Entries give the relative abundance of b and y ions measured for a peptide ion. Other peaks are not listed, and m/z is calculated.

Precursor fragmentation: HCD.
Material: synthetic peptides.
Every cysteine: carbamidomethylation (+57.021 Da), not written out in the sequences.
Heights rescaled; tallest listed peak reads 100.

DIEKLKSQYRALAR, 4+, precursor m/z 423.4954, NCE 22
229.1183 (6) (b2)
322.1823 (1) (y8+++)
375.2245 (2) (y6++)
402.5753 (2) (y10+++)
407.7371 (1) (b7++)
439.2538 (2) (y7++)
445.2736 (11) (y11+++)
482.7698 (9) (y8++)
488.2878 (100) (y12+++)
525.9825 (6) (y13+++)
546.8173 (3) (y9++)
603.3593 (4) (y10++)

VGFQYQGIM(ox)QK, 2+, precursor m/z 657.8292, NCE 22
147.1128 (12) (y1)
275.1714 (18) (y2)
304.1656 (24) (b3)
422.2068 (71) (y3)
432.2242 (53) (b4)
506.2500 (35) (y8++)
535.2908 (12) (y4)
579.7842 (82) (y9++)
592.3123 (100) (y5)
595.2875 (29) (b5)
608.2950 (29) (y10++)
720.3709 (59) (y6)
723.3461 (24) (b6)
883.4342 (82) (y7)
893.4516 (12) (b8)
1011.4928 (24) (y8)
1040.4869 (6) (b9)
1215.5826 (6) (y10)

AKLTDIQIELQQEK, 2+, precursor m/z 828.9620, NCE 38
147.1128 (26) (y1)
200.1394 (100) (b2)
276.1554 (16) (y2)
313.2234 (51) (b3)
404.2140 (34) (y3)
414.2711 (11) (b4)
442.2660 (3) (b8++)
529.2980 (29) (b5)
532.2725 (32) (y4)
642.3821 (11) (b6)
645.3566 (52) (y5)
770.4407 (12) (b7)
774.3992 (47) (y6)
883.5247 (7) (b8)
887.4833 (37) (y7)
1015.5419 (19) (y8)
1125.6514 (2) (b10)
1128.6259 (16) (y9)
1243.6528 (13) (y10)
1344.7006 (13) (y11)
1457.7845 (3) (y12)

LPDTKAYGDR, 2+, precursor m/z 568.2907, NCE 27
175.1190 (9) (y1)
211.1441 (5) (b2)
326.1711 (6) (b3)
347.1674 (3) (y3)
405.7089 (10) (y7++)
427.2187 (4) (b4)
463.2223 (14) (y8++)
510.2307 (6) (y4)
511.7487 (100) (y9++)
555.3137 (4) (b5)
581.2678 (17) (y5)
626.3508 (2) (b6)
709.3628 (8) (y6)
789.4141 (2) (b7)
810.4105 (13) (y7)
925.4374 (20) (y8)
961.4625 (4) (b9)
1022.4902 (9) (y9)

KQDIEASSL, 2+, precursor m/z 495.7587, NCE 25
132.1019 (64) (y1)
219.1339 (100) (y2)
257.1608 (2) (b2)
306.1660 (19) (y3)
307.6609 (3) (b5++)
343.1794 (11) (b6++)
372.1878 (4) (b3)
377.2031 (7) (y4)
386.6954 (7) (b7++)
430.2114 (2) (b8++)
485.2718 (17) (b4)
506.2457 (8) (y5)
614.3144 (27) (b5)
685.3515 (35) (b6)
772.3835 (49) (b7)
859.4156 (43) (b8)

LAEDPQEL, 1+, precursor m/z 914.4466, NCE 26
185.1284 (2) (b2)
314.1711 (1) (b3)
389.2031 (3) (y3)
429.1980 (9) (b4)
486.2558 (100) (y4)
526.2507 (4) (b5)
601.2828 (15) (y5)
654.3093 (18) (b6)
730.3254 (4) (y6)
783.3519 (37) (b7)
801.3625 (2) (y7)

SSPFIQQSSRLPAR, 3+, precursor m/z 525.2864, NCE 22
175.0713 (17) (b2)
521.7913 (17) (y9++)
578.3333 (22) (y10++)
651.8675 (22) (y11++)
700.3939 (100) (y12++)

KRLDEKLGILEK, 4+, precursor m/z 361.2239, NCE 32
147.1128 (100) (y1)
276.1554 (73) (y2)
280.1761 (18) (y5++)
285.2033 (6) (b2)
385.7296 (10) (b6++)
389.2395 (71) (y3)
470.7823 (16) (b8++)
502.3235 (10) (y4)
513.3143 (37) (b4)
559.3450 (31) (y5)
642.3569 (80) (b5)
672.4291 (12) (y6)
770.4519 (12) (b6)
940.5574 (6) (b8)

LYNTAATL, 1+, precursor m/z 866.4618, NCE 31
233.1496 (31) (y2)
277.1547 (100) (b2)
391.1976 (86) (b3)
492.2453 (73) (b4)
563.2824 (47) (b5)
634.3195 (24) (b6)
735.3672 (14) (b7)

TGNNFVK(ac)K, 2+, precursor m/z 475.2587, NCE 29
147.1128 (5) (y1)
159.0764 (36) (b2)
273.1194 (12) (b3)
317.2183 (100) (y2)
339.2027 (2) (y5++)
387.1623 (9) (b4)
396.2242 (4) (y6++)
416.2867 (58) (y3)
424.7349 (1) (y7++)
534.2307 (8) (b5)
563.3552 (42) (y4)
633.2991 (1) (b6)
677.3981 (33) (y5)
791.4410 (22) (y6)
848.4625 (23) (y7)

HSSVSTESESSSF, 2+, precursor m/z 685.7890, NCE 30
166.0863 (76) (y1)
225.0982 (12) (b2)
253.1183 (100) (y2)
340.1503 (10) (y3)
364.6641 (7) (b7++)
408.1801 (13) (b8++)
411.1987 (26) (b4)
427.1823 (8) (y4)
472.7014 (17) (b9++)
498.2307 (19) (b5)
599.2784 (16) (b6)
728.3210 (78) (b7)
815.3530 (33) (b8)
944.3956 (61) (b9)
1031.4276 (39) (b10)
1118.4596 (28) (b11)
1205.4917 (13) (b12)

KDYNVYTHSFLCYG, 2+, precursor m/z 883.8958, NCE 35
239.1026 (35) (y2)
244.1292 (28) (b2)
399.1333 (39) (y3)
407.1925 (28) (b3)
511.2405 (39) (b8++)
521.2354 (9) (b4)
554.7565 (100) (b9++)
620.3038 (21) (b5)
628.2908 (26) (b10++)
684.8328 (15) (b11++)
746.3178 (5) (y6)
764.8481 (6) (b12++)
783.3672 (12) (b6)
884.4149 (37) (b7)
984.4244 (8) (y8)
1021.4738 (11) (b8)
1108.5059 (18) (b9)
1147.4877 (5) (y9)
1255.5742 (10) (b10)
1368.6583 (6) (b11)